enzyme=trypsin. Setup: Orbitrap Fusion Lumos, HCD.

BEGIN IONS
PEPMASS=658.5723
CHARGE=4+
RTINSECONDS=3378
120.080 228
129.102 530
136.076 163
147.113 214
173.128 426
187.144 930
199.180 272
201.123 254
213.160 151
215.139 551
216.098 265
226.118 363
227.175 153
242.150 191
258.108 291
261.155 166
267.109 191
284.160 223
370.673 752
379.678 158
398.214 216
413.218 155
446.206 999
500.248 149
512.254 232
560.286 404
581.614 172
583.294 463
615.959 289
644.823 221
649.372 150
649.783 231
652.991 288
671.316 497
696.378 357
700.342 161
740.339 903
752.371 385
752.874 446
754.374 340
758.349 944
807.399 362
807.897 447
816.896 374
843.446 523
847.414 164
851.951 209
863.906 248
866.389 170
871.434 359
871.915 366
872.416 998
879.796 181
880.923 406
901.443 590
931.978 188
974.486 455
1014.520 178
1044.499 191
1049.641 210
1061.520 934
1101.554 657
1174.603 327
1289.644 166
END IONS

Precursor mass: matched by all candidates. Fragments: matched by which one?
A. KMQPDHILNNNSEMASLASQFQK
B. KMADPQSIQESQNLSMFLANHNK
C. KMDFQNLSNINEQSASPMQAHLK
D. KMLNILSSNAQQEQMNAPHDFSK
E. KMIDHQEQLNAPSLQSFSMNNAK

B, sequence KMADPQSIQESQNLSMFLANHNK. Looking at matched b and y ions, we get 1 for A, 20 for B, 1 for C, 1 for D and 1 for E.

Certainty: 0.99
Ion assignments:
120.08  imm F
129.10  y1-H2O
147.11  y1
173.13  SI-CO internal
201.12  SI internal
216.10  QS internal
226.12  PQ internal
242.15  IQ internal
258.11  QE internal
261.16  y2
370.67  b7-H2O 2+
379.68  b7 2+
398.21  y3
446.21  b4
500.25  b9 2+
512.25  y4
583.29  y5
644.82  y11 2+
671.32  b6
696.38  y6
700.34  y12-NH3 2+
740.34  b7-H2O
752.37  y13 2+
752.87  y13 2+ isotope
758.35  b7
816.90  y14 2+
843.45  y7
871.43  b8
871.92  y15-H2O 2+
872.42  y15-NH3 2+
880.92  y15 2+
974.49  y8
1044.50  y9-NH3
1061.52  y9
1174.60  y10